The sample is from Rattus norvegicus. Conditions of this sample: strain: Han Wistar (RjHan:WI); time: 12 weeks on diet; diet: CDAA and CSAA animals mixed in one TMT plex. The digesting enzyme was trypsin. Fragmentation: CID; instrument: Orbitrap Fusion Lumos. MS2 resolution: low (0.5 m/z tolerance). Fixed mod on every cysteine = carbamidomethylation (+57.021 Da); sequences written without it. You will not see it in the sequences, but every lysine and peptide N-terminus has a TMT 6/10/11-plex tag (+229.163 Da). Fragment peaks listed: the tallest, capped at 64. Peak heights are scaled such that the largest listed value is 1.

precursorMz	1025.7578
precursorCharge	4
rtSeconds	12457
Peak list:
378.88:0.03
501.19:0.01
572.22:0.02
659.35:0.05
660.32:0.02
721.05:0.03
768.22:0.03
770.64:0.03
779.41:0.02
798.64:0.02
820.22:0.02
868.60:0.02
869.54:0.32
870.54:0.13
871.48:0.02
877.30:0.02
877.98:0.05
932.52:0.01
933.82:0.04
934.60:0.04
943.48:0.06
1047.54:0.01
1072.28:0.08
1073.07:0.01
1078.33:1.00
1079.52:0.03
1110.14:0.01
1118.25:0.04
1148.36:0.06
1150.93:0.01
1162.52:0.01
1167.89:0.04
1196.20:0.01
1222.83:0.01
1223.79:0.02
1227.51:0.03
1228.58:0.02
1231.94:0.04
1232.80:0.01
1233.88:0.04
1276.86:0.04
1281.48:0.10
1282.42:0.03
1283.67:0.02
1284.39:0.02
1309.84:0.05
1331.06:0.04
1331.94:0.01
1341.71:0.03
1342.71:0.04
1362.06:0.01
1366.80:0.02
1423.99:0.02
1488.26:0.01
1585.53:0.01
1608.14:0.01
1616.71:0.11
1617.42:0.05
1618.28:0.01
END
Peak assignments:
1078.33,y29+++
869.54,b7+
870.54,b7+ isotope
1616.71,y29++
1281.48,y22++
1072.28,y29-H2O+++ or y29-NH3+++
659.35,b5+
1231.94,y21++
1118.25,y19++
1167.89,y20++
1341.71,a12+
660.32,b5+ isotope
Sequences that fit:
#1 VTTGAPIPCGADAVVQVEDTELIRESDDGTEELEVR (prob. 90%)
Precursor mass error: -2.1 ppm
Matched intensity: 64%
Cleavages seen: 6 of 35
Organism: Rattus norvegicus
Residues the ladder does not order: V1-A5, P6-I7, P8-V14, E18-R36